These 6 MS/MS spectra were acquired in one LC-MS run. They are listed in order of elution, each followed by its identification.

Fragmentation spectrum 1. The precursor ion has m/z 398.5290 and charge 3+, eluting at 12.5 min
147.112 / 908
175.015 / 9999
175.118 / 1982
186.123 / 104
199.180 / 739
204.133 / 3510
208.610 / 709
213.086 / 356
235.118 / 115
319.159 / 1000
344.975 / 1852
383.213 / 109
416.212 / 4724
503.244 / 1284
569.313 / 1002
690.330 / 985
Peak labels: y1 +K = 147.112 | y2 +G = 204.133 | y3 +D = 319.159 | y4 +P = 416.212 | y4^2+ = 208.610 | y5 +S = 503.244 | b7 = 690.330 | y2-H2O = 186.123 | PD internal = 213.086 | PH internal = 235.118
Interpretation: NPHGVNASPDGK picked at isotope +1 (confidence 90%)

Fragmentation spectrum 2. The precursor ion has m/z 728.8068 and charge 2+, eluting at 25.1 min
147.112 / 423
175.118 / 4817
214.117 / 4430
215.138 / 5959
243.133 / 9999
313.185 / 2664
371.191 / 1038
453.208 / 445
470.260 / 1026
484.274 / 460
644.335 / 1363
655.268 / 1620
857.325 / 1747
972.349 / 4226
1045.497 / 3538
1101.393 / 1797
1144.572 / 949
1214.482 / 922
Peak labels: y1 +R = 175.118 | y3 +YD = 453.208 | y5 +SD = 655.268 | y7 +SD = 857.325 | y8 +N(+0.98) = 972.349 | y9 +E = 1101.393 | y10 +I = 1214.482 | b2 +LE = 243.133 | a2 = 215.138
Interpretation: LEIEN(+0.98)SDSDYDR (confidence 99%)

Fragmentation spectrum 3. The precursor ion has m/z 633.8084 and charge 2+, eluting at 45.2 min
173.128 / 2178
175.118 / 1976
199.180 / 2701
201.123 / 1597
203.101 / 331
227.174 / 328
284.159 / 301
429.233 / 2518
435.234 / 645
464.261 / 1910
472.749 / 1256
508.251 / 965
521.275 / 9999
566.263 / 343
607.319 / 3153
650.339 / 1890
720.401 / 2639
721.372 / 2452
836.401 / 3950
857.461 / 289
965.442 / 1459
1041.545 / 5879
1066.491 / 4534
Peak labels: y1 +R = 175.118 | y4 +FAA = 464.261 | y5 +W = 650.339 | y6 +A = 721.372 | y7 +D = 836.401 | y8 +E = 965.442 | y9 +T = 1066.491 | b2 +VT = 201.123 | b3-H2O = 284.159 | a2 = 173.128 | TT internal = 203.101
Interpretation: VTTEDAWFAAR (confidence 99%)

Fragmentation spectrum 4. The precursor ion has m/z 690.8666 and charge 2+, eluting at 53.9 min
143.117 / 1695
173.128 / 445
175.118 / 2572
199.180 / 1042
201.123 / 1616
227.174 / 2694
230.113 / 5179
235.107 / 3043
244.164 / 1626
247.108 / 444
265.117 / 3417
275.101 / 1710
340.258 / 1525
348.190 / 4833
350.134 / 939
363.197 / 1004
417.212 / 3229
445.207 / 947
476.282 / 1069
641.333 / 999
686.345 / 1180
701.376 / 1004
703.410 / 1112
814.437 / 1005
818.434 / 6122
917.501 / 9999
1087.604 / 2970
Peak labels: y1 +R = 175.118 | y3 +TS = 363.197 | y4 +L = 476.282 | y6 +QV = 703.410 | y7 +D = 818.434 | y8 +V = 917.501 | y10 +GI = 1087.604 | b3 +EYG = 350.134 | b2-H2O = 275.101 | b4-H2O = 445.207 | a2 = 265.117
Interpretation: EYGIVDQVLTSR picked at isotope +1 (confidence 99%)

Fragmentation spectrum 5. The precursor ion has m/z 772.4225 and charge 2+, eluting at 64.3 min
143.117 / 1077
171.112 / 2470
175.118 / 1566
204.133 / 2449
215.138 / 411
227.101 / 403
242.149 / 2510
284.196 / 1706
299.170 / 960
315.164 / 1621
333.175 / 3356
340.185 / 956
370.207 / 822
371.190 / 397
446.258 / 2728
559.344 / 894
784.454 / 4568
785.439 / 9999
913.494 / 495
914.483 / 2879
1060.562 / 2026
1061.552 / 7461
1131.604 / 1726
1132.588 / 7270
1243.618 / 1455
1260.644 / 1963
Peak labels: y2 +GK = 204.133 | y3 +E = 333.175 | y4 +I = 446.258 | y5 +L = 559.344 | y7 +PQ(+0.98) = 785.439 | y8 +E = 914.483 | y9 +F = 1061.552 | y10 +A = 1132.588 | y11 +Q = 1260.644 | b2 +LG = 171.112 | b3 +I = 284.196 | y3-H2O = 315.164 | y11-NH3 = 1243.618 | a2 = 143.117 | EP internal = 227.101 | IQ internal = 242.149 | GIQ internal = 299.170 | PQ(+0.98)L internal = 340.185 | GIQA internal = 370.207
Interpretation: LGIQAFEPQ(+0.98)LIEGK (confidence 85%); alternatively LGIQ(+0.98)AFEPQLIEGK (confidence 5%)

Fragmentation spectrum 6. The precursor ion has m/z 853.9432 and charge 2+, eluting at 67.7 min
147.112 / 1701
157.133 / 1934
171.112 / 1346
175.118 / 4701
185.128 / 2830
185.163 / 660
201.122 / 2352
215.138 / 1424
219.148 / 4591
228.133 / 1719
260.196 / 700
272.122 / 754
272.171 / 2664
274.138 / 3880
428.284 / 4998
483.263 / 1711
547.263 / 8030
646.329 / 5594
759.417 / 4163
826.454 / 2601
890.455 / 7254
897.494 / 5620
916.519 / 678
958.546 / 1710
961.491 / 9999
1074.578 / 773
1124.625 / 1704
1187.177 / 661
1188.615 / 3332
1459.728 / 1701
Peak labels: y1 +R = 175.118 | y2 +P = 272.171 | y5 +GAM(+15.99) = 547.263 | y6 +V = 646.329 | y7 +L = 759.417 | y8 +M = 890.455 | y9 +A = 961.491 | y10 +L = 1074.578 | y11 +N = 1188.615 | y14 +DGV = 1459.728 | y5-CH4SO = 483.263 | y8-CH4SO = 826.454 | y9-CH4SO = 897.494 | y11-CH4SO = 1124.625 | a2 = 219.148 | LA-CO internal = 157.133 | LA internal = 185.128 | NL internal = 228.133 | DGV internal = 272.122
Interpretation: VFDGVNLAMLVGAM(+15.99)PR picked at isotope +1 (confidence 99%)

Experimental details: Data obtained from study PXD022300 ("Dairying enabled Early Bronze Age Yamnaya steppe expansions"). Ancient dental calculus from individuals of the western Eurasian steppe, from the Eneolithic to the Late Bronze Age, was analysed by shotgun palaeoproteomics. The aim was to detect dietary milk proteins and their animal source, and to test whether dairying began at the start of the Early Bronze Age. Each run is one individual's calculus extract. Conditions of this sample: organism: Homo sapiens; material: dental calculus (ancient). The proteins underwent trypsin digestion. These spectra were measured on Q Exactive HF.